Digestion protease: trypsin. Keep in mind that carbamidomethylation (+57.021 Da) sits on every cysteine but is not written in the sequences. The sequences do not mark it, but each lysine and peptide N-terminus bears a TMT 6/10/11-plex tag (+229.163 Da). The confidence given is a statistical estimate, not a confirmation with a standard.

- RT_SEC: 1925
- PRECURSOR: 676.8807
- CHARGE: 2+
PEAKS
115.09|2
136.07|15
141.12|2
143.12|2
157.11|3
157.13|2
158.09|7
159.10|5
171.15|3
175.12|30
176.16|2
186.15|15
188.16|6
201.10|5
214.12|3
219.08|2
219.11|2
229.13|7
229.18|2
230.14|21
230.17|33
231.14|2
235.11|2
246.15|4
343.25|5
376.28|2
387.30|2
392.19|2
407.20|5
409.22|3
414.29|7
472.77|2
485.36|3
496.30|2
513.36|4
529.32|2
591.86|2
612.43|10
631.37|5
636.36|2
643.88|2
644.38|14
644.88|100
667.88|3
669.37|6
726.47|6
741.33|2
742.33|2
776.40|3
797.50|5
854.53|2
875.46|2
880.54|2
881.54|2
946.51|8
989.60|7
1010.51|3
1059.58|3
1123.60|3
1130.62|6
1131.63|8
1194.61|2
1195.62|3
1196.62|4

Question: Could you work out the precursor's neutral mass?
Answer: From (m/z − 1.00728) × 2 we get 1351.747 Da.

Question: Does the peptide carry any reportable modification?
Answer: Yes. Reportable: oxidation on M7.

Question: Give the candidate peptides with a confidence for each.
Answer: LAVVNAM[Oxidation]YAR
ID confidence: confident
Competing matches: nothing close

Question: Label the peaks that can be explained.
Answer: 136.07 imm. Y, 157.11 y1-H2O, 158.09 y1-NH3, 175.12 y1, 229.13 y2-NH3, 230.17 whole tag, 246.15 y2, 343.25 b1, 392.19 y3-NH3, 409.22 y3, 414.29 b2, 485.36 a3, 513.36 b3, 612.43 b4, 644.88 precursor-CH4SO^2, 667.88 precursor-H2O^2, 726.47 b5, 741.33 y6, 797.50 b6, 880.54 b7-CH4SO, 881.54 b7-CH4SO 13C, 946.51 y9-CH4SO, 1010.51 y9

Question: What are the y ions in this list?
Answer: y1, y2, y3, y6 and y9.

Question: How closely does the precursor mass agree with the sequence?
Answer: -1.2 ppm, based on a calculated m/z of 676.8815.

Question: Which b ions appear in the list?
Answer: b1, b2, b3, b4, b5 and b6.

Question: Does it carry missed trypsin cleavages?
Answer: There are none.